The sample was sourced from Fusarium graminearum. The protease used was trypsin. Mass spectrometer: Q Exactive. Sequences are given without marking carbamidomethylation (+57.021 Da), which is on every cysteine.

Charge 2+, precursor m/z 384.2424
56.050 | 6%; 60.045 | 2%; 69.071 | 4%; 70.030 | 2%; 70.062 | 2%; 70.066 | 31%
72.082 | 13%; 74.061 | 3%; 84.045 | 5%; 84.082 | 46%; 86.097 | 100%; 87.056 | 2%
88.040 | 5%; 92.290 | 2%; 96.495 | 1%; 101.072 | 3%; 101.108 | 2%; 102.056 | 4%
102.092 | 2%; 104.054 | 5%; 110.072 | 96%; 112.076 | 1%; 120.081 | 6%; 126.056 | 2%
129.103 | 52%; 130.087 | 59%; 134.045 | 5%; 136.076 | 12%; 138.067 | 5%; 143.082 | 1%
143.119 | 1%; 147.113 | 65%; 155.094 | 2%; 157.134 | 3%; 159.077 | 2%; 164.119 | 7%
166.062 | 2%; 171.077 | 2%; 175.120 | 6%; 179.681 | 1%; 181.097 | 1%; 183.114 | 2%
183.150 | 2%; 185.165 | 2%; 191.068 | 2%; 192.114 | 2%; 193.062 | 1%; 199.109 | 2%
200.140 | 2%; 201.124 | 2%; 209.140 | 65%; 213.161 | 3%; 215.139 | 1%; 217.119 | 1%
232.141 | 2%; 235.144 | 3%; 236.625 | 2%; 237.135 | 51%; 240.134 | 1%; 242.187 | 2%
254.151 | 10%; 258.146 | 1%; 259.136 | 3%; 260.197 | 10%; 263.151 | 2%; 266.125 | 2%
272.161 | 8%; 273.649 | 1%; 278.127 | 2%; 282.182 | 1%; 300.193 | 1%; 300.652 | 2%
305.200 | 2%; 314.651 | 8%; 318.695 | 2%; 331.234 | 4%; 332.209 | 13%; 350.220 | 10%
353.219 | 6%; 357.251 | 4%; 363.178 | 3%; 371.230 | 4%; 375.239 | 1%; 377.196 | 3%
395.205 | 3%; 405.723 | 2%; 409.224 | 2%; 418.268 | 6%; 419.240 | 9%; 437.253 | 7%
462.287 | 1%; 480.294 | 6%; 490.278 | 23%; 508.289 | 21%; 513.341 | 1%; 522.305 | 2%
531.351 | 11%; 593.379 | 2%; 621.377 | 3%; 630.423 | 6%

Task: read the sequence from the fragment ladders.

The neutral mass of the precursor (m/z 384.2424, 2+) is 766.470 Da.

Starting from water plus a proton (19.018), the y series reads from the C-terminus:
y1 147.113: +128.095 = K
y2 260.197: +113.084 = L/I
y3 331.234: +71.037 = A
y4 418.268: +87.034 = S
y5 531.351: +113.083 = L/I
y6 630.423: +99.072 = V
From the end of the y ladder to the whole peptide (MH+): 137.05 = H

b series read N-terminus first; origin at a proton (1.007):
b2 237.135: +236.128 = a gap that may be H + V (this step gives no order)
b3 350.220: +113.085 = L/I
b4 437.253: +87.033 = S
b5 508.289: +71.036 = A
b6 621.377: +113.088 = L/I
The last b ion falls 128.09 short of MH+ minus water, which corresponds to K

For the matched peptide, HVLSAIK, the calculated mass is 766.470 Da. Telling L from I takes more than these masses.

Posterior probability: 99%
Annotation: {"60.045": "imm. S", "72.082": "imm. V", "84.082": "imm. K-17", "86.097": "imm. L/I", "101.108": "imm. K", "110.072": "imm. H", "129.103": "y1-18", "130.087": "y1-17", "147.113": "y1", "159.077": "internal-SA", "185.165": "internal-VL-28", "201.124": "y4-17^2+", "209.140": "a2", "213.161": "internal-VL", "237.135": "b2", "242.187": "y2-18", "254.151": "internal-LSA-18", "260.197": "y2", "272.161": "internal-LSA", "282.182": "internal-VLS-18", "300.193": "internal-VLS", "331.234": "y3", "332.209": "b3-18", "350.220": "b3", "371.230": "internal-VLSA", "375.239": "prec-18^2+", "418.268": "y4", "419.240": "b4-18", "437.253": "b4", "480.294": "a5", "490.278": "b5-18", "508.289": "b5", "513.341": "y5-18", "531.351": "y5", "593.379": "a6", "621.377": "b6", "630.423": "y6"}